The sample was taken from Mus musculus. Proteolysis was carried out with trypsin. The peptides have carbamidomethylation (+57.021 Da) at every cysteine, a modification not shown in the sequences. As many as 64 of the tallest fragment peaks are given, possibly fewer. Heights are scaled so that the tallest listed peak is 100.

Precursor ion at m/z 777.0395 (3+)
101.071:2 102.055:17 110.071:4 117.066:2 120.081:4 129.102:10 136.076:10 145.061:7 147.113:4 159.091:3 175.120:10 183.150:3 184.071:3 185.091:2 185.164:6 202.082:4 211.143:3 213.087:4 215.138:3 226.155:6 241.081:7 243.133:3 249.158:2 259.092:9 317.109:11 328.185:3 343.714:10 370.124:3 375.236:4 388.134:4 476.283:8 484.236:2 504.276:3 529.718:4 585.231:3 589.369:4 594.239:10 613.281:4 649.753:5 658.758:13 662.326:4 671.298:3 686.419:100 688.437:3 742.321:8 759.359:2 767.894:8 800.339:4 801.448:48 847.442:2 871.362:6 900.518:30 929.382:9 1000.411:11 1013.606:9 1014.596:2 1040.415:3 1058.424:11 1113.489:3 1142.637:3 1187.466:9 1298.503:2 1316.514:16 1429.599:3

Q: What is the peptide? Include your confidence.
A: GSGDPKEEEEEELVDPLTTVR
Est. probability: 99%

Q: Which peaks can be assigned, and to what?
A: y6 at 686.42, y7 at 801.45, y8 at 900.52, Imm-E at 102.06, b12 at 1316.51, b12^2 at 658.76, b4 at 317.11, b10 at 1058.42, b11^2 at 594.24, y1 at 175.12, y6^2 at 343.71, int EE at 259.09, b9 at 929.38, y9 at 1013.61, b11 at 1187.47, y4 at 476.28, int PKEEEE at 742.32, b2 at 145.06, int EE-18 at 241.08, int PK at 226.16, b12-18^2 at 649.75, b10^2 at 529.72, y5 at 589.37, b3 at 202.08, int EEE at 388.13, b8 at 800.34, int DP at 213.09, int PKEEE at 613.28, y3 at 375.24, b13 at 1429.60, int EL at 243.13, int PL-28 at 183.15, int PL at 211.14, int LT at 215.14, b3-18 at 184.07, b10-18 at 1040.42, int EEE-18 at 370.12, b7 at 671.30, y10 at 1142.64, b11-18^2 at 585.23, int LVD at 328.19, a2 at 117.07, int DP-28 at 185.09, b12-18 at 1298.50

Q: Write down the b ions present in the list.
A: b2, b3, b4, b7, b8, b9, b10, b11, b12 and b13.

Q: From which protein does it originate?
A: Cytochrome b-c1 complex subunit 6, mitochondrial (Uqcrh, P99028), residues 12 to 32.

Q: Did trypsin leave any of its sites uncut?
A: 1, located after K6.

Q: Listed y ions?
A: y1, y3, y4, y5, y6, y7, y8, y9 and y10.